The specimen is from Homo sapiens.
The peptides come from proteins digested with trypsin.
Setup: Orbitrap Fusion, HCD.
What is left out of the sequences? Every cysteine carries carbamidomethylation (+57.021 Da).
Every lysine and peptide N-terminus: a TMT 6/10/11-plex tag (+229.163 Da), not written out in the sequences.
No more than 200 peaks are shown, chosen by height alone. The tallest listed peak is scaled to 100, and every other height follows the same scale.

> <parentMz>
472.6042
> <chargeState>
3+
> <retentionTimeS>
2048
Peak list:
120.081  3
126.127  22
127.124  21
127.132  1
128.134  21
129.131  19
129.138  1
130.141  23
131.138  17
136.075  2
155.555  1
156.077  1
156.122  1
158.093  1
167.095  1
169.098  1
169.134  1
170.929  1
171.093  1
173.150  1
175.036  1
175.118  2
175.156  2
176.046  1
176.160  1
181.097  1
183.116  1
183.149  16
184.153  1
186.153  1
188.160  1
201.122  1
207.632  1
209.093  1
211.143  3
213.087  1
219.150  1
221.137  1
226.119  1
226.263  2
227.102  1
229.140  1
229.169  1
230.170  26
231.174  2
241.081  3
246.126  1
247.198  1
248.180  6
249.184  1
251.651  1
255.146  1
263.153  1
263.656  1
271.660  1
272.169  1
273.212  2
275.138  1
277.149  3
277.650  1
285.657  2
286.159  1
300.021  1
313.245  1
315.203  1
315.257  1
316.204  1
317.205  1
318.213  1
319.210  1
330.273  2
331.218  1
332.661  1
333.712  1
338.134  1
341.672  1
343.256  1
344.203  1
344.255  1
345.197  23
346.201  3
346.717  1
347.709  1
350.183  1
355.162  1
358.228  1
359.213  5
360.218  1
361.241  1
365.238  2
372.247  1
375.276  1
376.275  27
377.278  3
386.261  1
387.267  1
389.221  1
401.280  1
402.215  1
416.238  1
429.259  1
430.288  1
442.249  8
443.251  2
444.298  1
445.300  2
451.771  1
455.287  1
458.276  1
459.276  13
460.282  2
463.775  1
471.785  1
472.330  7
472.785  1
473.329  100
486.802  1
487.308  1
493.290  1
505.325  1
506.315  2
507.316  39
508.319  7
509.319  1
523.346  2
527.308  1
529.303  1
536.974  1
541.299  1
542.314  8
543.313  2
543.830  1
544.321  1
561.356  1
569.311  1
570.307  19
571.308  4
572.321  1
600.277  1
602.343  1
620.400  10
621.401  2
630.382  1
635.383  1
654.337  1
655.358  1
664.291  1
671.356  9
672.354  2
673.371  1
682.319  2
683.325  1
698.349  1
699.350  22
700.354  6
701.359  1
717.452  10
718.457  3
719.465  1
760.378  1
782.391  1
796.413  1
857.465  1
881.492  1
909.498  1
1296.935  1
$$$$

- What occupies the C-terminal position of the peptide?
  Lysine [K].

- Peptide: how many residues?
  8 residues in total.

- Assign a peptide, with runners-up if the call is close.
  DPQEPIMK - very high

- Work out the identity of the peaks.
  [(376.28, "y(1) +K"), (507.32, "y(2) +M"), (620.40, "y(3) +I"), (717.45, "y(4) +P"), (345.20, "b(1) +D"), (442.25, "b(2) +P"), (570.31, "b(3) +Q"), (699.35, "b(4) +E"), (682.32, "b(4)-NH3"), (317.21, "a(1)"), (542.31, "a(3)"), (671.36, "a(4)"), (183.15, "internal PI-CO"), (209.09, "internal EP-H2O"), (211.14, "internal PI"), (226.12, "internal PQ"), (227.10, "internal EP"), (355.16, "internal PQE"), (230.17, "whole tag"), (126.13, "reporter"), (127.12, "reporter"), (127.13, "reporter"), (128.13, "reporter"), (129.13, "reporter"), (129.14, "reporter"), (130.14, "reporter"), (131.14, "reporter"), (184.15, "internal PI-CO iso1"), (231.17, "whole tag iso1"), (346.20, "b(1) iso1"), (377.28, "y(1) iso1"), (443.25, "b(2) iso1"), (508.32, "y(2) iso1"), (509.32, "y(2) iso2"), (543.31, "a(3) iso1"), (544.32, "a(3) iso2"), (571.31, "b(3) iso1"), (621.40, "y(3) iso1"), (672.35, "a(4) iso1"), (683.33, "b(4)-NH3 iso1"), (700.35, "b(4) iso1"), (701.36, "b(4) iso2"), (718.46, "y(4) iso1"), (719.47, "y(4) iso2")]

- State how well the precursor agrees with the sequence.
  The deviation from the calculated m/z of 472.6038 is +0.8 ppm.

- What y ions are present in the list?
  y1, y2, y3 and y4.

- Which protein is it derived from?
  Delta-1-pyrroline-5-carboxylate dehydrogenase, mitochondrial (ALDH4A1, P30038), residues 438 to 445.

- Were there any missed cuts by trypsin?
  Missed cleavages: none.